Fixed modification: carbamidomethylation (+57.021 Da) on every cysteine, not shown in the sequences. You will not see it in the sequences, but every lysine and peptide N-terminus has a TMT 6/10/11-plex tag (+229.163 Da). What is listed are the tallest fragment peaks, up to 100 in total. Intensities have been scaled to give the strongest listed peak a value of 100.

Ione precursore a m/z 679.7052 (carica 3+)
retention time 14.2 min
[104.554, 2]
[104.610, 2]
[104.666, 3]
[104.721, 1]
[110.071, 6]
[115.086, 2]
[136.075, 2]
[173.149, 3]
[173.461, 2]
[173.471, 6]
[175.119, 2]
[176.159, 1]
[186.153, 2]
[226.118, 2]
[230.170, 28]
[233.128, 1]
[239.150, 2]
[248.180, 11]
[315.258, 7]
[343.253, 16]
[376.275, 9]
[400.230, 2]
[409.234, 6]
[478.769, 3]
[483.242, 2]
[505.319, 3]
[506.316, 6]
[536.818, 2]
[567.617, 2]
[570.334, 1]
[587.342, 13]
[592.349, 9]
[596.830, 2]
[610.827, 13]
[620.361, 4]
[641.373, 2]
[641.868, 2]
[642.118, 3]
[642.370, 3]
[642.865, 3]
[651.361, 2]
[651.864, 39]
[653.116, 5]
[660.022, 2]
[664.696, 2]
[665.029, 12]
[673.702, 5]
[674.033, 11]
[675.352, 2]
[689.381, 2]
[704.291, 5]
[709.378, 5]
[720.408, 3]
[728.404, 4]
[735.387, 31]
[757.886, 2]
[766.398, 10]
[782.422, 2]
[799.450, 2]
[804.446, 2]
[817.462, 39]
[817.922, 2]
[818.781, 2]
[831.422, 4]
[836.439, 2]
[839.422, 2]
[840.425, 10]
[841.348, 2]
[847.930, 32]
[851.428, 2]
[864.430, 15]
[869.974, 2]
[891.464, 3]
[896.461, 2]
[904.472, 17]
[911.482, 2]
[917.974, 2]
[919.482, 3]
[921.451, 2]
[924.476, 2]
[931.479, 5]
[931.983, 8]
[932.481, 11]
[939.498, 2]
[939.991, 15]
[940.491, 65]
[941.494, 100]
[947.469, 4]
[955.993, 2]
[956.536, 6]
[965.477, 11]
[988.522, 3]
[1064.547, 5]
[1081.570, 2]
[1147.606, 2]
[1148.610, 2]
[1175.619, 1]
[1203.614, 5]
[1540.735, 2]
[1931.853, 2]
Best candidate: LYNDETVRPQSEK [very strong]
Molecular formula: C83[13C]8H147N21[15N]2O29
Calculated mass: 2036.0944 Da
Precursor error: -0.3 ppm
Explained intensity: 49%
Bonds covered: 12 of 12
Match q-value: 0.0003
From protein: Glycosyltransferase family 28 N-terminal domain-containing protein (CTHT_0053400, G0SDY0)
Residues: 799-811
Explained peaks: 136.075 = imm(Y); 226.118 = int(PQ); 230.170 = whole tag; 315.258 = a1; 343.253 = b1; 376.275 = y1; 400.230 = y5-18^2+; 409.234 = y5^2+; 478.769 = y6-17^2+; 505.319 = y2; 506.316 = b2; 536.818 = y7^2+; 587.342 = y8^2+; 592.349 = y3; 610.827 = b8^2+; 620.361 = b3; 651.864 = y9^2+; 673.702 = p-18^3+; 674.033 = p-17^3+; 709.378 = y10^2+; 720.408 = y4; 735.387 = b4; 757.886 = b11-18^2+; 766.398 = y11^2+; 799.450 = y5-18; 817.462 = y5; 831.422 = b12^2+; 836.439 = a5; 839.422 = y12-17^2+; 847.930 = y12^2+; 864.430 = b5; 947.469 = b6-18; 956.536 = y6-17; 965.477 = b6; 1064.547 = b7; 1203.614 = b8-17

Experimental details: The sample is from Thermochaetoides thermophila. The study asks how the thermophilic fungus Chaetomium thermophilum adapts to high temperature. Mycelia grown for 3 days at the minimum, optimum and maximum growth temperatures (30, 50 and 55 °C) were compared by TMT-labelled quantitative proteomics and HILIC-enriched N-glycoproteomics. The sample: strain: CGMCC 3.17990; material: mycelium; medium: CCM medium; time: 3 days growth; temperature: 30, 50 and 55 °C mixed in one TMT set; fraction: 13. The proteins were cleaved with trypsin. Instrument: Q Exactive Plus; fragmentation: HCD.